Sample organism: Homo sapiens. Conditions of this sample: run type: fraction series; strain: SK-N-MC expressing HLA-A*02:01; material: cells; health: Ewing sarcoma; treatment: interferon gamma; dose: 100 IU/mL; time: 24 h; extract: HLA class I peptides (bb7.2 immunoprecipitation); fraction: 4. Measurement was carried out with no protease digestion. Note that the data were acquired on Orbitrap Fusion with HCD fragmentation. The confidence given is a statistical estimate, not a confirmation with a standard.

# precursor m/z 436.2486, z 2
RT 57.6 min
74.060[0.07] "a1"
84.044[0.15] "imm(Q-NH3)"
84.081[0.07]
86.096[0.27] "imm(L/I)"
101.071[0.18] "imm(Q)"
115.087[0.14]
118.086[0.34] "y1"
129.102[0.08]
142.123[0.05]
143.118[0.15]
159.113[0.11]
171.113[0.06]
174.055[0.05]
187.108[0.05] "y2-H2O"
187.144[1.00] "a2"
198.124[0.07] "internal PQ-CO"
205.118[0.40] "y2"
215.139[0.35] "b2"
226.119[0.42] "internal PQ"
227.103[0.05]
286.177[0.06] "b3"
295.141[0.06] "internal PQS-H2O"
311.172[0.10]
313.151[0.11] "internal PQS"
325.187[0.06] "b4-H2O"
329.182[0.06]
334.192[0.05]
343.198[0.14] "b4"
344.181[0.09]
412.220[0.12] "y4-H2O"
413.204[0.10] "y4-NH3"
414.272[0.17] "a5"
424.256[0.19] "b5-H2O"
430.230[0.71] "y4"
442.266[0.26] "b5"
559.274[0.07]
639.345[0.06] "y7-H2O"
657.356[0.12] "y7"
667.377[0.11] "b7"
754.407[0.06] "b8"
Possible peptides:
#1 TIAGVPQSV - very strong, 99%
Modifications: none | Chemical formula: C38H66N10O13 | Monoisotopic mass: 870.4811 Da | Error: +1.8 ppm | Bonds covered: 6 of 8 | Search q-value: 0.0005